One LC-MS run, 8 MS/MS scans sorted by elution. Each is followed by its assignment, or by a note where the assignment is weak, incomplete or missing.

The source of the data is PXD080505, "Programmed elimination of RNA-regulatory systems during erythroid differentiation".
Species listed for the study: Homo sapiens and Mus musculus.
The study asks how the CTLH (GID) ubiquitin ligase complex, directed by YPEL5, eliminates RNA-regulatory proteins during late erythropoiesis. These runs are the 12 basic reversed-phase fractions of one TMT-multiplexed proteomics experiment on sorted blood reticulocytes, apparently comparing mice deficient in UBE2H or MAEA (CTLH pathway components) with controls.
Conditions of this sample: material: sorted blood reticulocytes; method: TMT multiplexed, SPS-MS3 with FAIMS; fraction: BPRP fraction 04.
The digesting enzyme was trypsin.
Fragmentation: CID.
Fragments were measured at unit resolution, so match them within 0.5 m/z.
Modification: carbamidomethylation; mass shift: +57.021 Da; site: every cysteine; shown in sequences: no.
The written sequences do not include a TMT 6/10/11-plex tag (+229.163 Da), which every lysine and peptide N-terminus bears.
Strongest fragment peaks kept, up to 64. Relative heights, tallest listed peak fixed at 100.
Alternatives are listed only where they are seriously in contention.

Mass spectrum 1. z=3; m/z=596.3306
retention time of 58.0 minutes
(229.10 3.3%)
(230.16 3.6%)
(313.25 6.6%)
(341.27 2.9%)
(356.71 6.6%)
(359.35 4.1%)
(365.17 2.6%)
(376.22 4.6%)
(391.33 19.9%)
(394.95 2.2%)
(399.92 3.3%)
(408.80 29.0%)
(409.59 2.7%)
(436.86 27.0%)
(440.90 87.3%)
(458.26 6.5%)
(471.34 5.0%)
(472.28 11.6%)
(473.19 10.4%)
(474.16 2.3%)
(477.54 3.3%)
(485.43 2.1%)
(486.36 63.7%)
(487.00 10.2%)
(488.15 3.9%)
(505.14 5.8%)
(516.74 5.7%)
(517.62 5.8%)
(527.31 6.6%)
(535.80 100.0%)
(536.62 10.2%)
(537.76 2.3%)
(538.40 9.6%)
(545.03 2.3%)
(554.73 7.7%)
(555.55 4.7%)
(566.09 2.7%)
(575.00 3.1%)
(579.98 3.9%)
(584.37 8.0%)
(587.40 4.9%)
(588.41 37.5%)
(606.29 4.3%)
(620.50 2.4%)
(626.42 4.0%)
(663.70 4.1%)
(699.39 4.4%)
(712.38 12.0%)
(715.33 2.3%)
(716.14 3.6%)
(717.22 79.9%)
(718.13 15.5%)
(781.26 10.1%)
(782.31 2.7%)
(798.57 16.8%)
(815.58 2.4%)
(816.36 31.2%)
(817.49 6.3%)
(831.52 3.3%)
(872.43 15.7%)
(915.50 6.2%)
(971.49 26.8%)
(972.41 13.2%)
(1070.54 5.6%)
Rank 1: LQIQCVVEDD(-h2o)K
Confidence in the match: 0.45
Other contenders: LQIQCVVED(-h2o)DK 0.30; LQIQCVVE(-h2o)DDK 0.10
Precursor neutral mass: 1785.970 Da
Interpreted peaks, assuming the first: 535.80 = b7²⁺, 717.22 = y4, 486.36 = b6²⁺, 588.41 = y3, 816.36 = y5, 408.80 = y5²⁺, 436.86 = b5²⁺, 971.49 = b6, 872.43 = b5, 718.13 = y4+i, 972.41 = b6+i, 712.38 = b4, 473.19 = y2, 538.40 = y7²⁺, 584.37 = b3, 458.26 = y6²⁺, 817.49 = y5+i, 915.50 = y6, 1070.54 = b7, 471.34 = b2, 376.22 = y1, 699.39 = y4-H2O, 474.16 = y2+i

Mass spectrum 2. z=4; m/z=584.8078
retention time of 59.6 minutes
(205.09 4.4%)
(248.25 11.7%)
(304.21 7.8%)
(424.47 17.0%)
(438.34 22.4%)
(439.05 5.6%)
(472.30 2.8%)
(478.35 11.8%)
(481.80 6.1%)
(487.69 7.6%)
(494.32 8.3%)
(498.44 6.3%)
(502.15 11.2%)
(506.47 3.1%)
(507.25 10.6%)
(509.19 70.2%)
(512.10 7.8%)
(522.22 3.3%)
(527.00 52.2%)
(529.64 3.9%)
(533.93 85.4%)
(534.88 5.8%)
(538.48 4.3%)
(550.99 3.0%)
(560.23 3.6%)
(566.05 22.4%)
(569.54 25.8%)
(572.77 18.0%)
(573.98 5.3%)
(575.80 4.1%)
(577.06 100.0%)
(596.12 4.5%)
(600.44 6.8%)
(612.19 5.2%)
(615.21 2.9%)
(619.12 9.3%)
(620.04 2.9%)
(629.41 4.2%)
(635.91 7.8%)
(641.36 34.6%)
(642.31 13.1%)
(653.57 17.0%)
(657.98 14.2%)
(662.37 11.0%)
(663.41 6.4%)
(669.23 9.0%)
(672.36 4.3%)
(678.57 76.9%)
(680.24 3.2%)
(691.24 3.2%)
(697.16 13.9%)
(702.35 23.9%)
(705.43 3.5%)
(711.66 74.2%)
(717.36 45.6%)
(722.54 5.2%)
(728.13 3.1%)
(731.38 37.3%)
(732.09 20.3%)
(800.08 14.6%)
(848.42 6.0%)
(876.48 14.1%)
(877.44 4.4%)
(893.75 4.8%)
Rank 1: TYFPHFDVSHGSAQ(deam)VKG
Confidence in the match: 0.90
Theoretical neutral mass: 2335.2003 Da | Matched intensity: 31% | Precursor neutral mass: 2335.202 Da | Order not fixed by the main ion series: T1-Y2, G11-G17
Interpreted peaks: 533.93 = y13³⁺, 641.36 = b3, 569.54 = b7²⁺, 438.34 = b5²⁺, 566.05 = y14³⁺, 653.57 = b9-H2O²⁺, 800.08 = y13²⁺, 657.98 = y11²⁺, 876.48 = y7, 642.31 = b3+i, 662.37 = b9²⁺, 507.25 = y8²⁺, 619.12 = b8²⁺, 494.32 = b2, 600.44 = y10²⁺, 848.42 = y14²⁺, 877.44 = y7+i, 550.99 = y9²⁺

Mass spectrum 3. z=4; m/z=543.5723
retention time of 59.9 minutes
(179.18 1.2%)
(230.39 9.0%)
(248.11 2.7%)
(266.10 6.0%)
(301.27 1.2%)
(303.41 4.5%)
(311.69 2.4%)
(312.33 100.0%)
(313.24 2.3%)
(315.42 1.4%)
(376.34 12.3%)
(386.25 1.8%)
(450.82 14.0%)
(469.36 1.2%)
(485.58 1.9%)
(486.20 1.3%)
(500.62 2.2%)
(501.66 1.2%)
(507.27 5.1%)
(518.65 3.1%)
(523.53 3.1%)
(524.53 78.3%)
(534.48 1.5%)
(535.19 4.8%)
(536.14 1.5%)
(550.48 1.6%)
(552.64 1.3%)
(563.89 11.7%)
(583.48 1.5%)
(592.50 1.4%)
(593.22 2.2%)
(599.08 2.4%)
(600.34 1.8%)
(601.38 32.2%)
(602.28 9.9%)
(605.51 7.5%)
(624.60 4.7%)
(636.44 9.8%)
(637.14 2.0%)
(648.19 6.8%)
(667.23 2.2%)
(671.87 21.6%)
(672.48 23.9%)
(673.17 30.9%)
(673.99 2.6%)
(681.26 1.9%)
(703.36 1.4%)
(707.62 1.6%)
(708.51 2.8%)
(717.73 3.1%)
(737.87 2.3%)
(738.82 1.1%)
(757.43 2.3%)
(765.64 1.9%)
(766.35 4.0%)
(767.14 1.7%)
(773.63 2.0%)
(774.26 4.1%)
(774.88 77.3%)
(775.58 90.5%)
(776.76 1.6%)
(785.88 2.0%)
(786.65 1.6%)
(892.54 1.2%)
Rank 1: AKIELLGSYDPQK and a sodium ion in place of a proton (+21.982 Da), position not fixed by the fragments
Confidence in the match: 0.40
Precursor neutral mass: 2170.260 Da
Interpreted peaks: 601.38 = y3, 450.82 = b4²⁺, 376.34 = y1, 563.89 = b6²⁺, 602.28 = y3+i, 523.53 = y7²⁺, 717.73 = b9²⁺, 757.43 = y11²⁺, 785.88 = b10²⁺

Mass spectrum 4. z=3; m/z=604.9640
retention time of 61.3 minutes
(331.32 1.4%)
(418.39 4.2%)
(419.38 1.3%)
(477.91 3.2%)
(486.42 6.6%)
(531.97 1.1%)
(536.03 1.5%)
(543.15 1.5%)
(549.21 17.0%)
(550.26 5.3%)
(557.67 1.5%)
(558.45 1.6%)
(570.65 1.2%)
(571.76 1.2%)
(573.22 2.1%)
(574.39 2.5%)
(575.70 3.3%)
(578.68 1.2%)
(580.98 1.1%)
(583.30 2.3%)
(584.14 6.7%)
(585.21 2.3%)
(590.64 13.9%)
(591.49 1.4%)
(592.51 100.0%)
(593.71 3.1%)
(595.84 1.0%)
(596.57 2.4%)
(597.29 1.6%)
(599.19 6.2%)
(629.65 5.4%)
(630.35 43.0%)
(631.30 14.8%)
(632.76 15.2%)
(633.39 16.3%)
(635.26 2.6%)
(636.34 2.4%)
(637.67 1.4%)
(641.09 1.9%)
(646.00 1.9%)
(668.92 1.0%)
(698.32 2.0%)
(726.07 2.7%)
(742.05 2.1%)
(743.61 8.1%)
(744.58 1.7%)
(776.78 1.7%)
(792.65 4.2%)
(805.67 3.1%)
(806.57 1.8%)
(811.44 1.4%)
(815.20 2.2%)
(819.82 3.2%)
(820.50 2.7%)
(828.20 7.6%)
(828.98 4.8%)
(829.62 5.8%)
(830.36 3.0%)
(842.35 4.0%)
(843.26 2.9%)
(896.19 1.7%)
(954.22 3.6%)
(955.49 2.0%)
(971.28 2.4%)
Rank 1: TSPDLVPMGDWTSR plus a sodium ion in place of a proton (+21.982 Da), site not determined
Confidence in the match: 0.40
Precursor neutral mass: 1811.870 Da
Interpreted peaks: 592.51 = y10²⁺, 630.35 = b4, 549.21 = y4, 632.76 = b10²⁺, 631.30 = b4+i, 743.61 = b5 or y6, 486.42 = y8²⁺, 550.26 = y4+i, 418.39 = b2, 742.05 = y13²⁺, 419.38 = b2+i

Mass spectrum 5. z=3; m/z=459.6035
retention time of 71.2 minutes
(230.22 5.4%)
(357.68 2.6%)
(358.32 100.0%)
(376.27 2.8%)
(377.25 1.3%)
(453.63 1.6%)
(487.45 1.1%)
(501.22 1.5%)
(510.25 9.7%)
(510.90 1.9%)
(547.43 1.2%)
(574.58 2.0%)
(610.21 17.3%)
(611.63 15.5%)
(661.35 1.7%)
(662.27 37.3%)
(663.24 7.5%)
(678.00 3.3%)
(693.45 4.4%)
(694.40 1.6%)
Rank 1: FVADGIFK, carrying a sodium ion in place of a proton (+21.982 Da) at an undetermined site
Confidence in the match: 0.40
Precursor neutral mass: 1375.789 Da
Interpreted peaks: 358.32 = y1-H2O, 693.45 = y4, 376.27 = y1, 694.40 = y4+i

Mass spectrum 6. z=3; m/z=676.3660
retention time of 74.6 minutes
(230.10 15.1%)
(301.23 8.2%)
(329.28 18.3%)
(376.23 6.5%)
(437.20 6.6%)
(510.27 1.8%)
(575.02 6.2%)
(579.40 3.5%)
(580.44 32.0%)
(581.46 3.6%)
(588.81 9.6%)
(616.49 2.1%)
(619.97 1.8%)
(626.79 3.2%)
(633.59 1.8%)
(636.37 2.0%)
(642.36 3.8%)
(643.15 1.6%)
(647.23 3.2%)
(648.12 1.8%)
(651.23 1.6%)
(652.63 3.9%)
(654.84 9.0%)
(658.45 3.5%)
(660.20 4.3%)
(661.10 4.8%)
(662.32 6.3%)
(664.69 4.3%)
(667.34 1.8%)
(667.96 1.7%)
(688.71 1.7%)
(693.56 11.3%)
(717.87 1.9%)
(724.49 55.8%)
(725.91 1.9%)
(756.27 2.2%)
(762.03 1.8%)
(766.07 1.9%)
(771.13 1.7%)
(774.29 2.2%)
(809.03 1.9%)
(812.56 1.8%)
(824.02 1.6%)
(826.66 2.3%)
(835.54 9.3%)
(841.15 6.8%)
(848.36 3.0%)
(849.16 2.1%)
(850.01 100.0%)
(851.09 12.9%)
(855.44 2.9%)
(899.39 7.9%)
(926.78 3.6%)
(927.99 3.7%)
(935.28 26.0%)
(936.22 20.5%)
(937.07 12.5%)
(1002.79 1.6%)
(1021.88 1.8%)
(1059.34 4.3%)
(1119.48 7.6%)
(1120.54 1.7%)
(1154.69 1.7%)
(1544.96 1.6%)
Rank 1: VPSENVLGEVGDGFK and a sodium ion in place of a proton (+21.982 Da), position not fixed by the fragments
Confidence in the match: 0.90
Source protein: Very long-chain specific acyl-CoA dehydrogenase, mitochondrial (Acadvl, P50544) | Protein's organism: Mus musculus | Precursor neutral mass: 2026.076 Da
Interpreted peaks: 850.01 = y14²⁺, 724.49 = b12²⁺, 580.44 = y3, 329.28 = b1, 693.56 = y11²⁺, 301.23 = a1, 841.15 = y14-H2O²⁺, 437.20 = y6²⁺, 376.23 = y1, 1059.34 = y8, 642.36 = b4, 581.46 = y3+i, 826.66 = b14²⁺, 774.29 = y5

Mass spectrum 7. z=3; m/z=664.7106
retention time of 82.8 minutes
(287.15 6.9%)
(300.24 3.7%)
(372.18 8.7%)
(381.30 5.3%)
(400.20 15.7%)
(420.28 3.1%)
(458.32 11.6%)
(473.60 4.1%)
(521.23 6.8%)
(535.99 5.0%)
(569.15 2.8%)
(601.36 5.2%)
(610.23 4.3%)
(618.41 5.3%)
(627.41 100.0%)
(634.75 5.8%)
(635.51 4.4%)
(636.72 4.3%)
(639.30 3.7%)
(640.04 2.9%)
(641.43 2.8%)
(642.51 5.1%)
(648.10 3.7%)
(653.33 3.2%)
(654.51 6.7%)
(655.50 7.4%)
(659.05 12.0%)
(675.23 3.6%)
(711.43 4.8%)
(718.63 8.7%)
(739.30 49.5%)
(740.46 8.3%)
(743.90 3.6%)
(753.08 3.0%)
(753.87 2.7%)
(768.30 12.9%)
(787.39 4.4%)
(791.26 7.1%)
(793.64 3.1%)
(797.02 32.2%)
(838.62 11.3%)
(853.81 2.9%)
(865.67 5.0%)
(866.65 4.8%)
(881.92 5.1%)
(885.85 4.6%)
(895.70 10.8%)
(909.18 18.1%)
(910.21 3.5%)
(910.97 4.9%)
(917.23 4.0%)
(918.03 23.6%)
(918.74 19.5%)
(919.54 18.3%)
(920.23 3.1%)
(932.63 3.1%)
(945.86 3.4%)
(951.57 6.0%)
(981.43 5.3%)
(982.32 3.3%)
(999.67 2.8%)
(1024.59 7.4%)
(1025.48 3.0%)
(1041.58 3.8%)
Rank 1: unknown
Precursor neutral mass: 1991.110 Da

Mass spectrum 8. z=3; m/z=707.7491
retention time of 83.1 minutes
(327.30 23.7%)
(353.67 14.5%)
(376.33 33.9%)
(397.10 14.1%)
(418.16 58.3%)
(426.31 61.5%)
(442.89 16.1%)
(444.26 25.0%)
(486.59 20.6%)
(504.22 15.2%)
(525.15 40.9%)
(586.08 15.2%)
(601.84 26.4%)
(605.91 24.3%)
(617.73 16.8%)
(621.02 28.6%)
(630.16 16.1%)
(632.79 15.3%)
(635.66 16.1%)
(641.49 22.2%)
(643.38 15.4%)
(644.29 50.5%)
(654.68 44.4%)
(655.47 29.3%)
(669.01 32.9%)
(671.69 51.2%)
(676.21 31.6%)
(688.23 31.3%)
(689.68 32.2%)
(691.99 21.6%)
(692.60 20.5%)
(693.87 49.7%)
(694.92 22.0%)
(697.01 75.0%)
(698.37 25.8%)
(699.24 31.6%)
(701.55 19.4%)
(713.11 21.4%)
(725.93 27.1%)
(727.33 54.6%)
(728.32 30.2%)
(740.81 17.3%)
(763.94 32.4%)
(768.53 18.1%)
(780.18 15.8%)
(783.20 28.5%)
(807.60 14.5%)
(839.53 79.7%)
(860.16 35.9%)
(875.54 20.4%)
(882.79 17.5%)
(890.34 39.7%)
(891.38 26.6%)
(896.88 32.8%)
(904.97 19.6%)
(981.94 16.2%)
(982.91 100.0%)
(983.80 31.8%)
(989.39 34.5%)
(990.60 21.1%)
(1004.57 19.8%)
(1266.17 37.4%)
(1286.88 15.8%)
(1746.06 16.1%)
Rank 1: no confident match
Precursor neutral mass: 2120.225 Da